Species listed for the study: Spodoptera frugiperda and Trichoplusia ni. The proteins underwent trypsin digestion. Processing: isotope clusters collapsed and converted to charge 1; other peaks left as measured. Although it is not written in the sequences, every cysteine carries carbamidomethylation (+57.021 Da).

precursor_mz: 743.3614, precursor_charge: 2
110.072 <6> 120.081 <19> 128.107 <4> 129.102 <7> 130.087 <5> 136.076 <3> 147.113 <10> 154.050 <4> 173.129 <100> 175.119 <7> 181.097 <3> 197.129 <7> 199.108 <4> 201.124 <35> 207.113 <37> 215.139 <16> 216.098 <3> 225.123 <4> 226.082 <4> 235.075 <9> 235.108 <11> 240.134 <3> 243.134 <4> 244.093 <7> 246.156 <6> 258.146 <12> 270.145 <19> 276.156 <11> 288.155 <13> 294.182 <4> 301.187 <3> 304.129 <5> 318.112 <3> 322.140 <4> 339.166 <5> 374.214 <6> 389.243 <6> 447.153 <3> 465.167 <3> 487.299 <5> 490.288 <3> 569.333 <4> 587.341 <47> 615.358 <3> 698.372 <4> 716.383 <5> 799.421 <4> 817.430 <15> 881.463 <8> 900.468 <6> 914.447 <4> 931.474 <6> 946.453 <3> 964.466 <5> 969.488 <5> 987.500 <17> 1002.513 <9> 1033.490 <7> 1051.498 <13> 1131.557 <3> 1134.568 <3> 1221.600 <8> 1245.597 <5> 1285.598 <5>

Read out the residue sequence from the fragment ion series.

Since the precursor at m/z 743.3614 has charge 2+, its neutral mass is 1484.708 Da.

y-ion ladder, read starting at the C-terminus, from H2O plus a proton (19.018):
y1 147.113: +128.095 = K
y2 276.156: +129.043 = E
y3 389.243: +113.087 = L/I
y4 490.288: +101.045 = T
y5 587.341: +97.053 = P
y6 716.383: +129.042 = E
y7 817.430: +101.047 = T
y8 964.466: +147.036 = M(+15.99)
y9 1051.498: +87.032 = S
y11 1285.598: +234.100 = a mass that would fit A + Y, or F + S, or H + P
From the last y ion to the intact peptide (MH+): 200.12 = a mass that would fit L/I + S, or T + V

The b-ion series, read from the N-terminus, with a start of 1.007 (one proton):
b2 201.124: +200.117 = a mass that would fit L/I + S, or T + V
b3 288.155: +87.031 = S

Across the two ladders, b 288.155 to the complement of y 1051.498: 147.07 = F

Combined: <200.117>SFSM[Oxidation]TEPTLEK. These steps give only the mass of each gap. Leu and Ile weigh the same, so both are written L.

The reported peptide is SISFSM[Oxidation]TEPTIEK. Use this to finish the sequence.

Gap 200.117 -> SI (200.116)
Whole peptide: calculated 1484.707 Da, measured 1484.708.

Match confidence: 0.99
Ions assigned: y1+ +K = 147.11 | y2+ +E = 276.16 | y3+ +I = 389.24 | y4+ +T = 490.29 | y5+ +P = 587.34 | y6+ +E = 716.38 | y7+ +T = 817.43 | y8+ +M[Oxidation] = 964.47 | y9+ +S = 1051.50 | y11+ +SF = 1285.60 | b2+ +SI = 201.12 | b3+ +S = 288.16 | y1-H2O+ = 129.10 | y1-NH3+ = 130.09 | y2-H2O+ = 258.15 | y5-H2O+ = 569.33 | y6-H2O+ = 698.37 | y7-H2O+ = 799.42 | y8-CH4SO+ = 900.47 | y8-H2O+ = 946.45 | y9-CH4SO+ = 987.50 | y9-H2O+ = 1033.49 | y10-CH4SO+ = 1134.57 | y11-CH4SO+ = 1221.60 | b3-H2O+ = 270.15 | a2+ = 173.13 | internal PT-H2O = 181.10 | internal TI-H2O = 197.13 | internal PT = 199.11 | internal SF-CO = 207.11 | internal TI = 215.14 | internal IE-H2O = 225.12 | internal SM[Oxidation] = 235.08 | internal SF = 235.11 | internal IE = 243.13 | internal SFS-H2O = 304.13 | internal SFS = 322.14 | internal SM[Oxidation]TE = 465.17 | imm. F = 120.08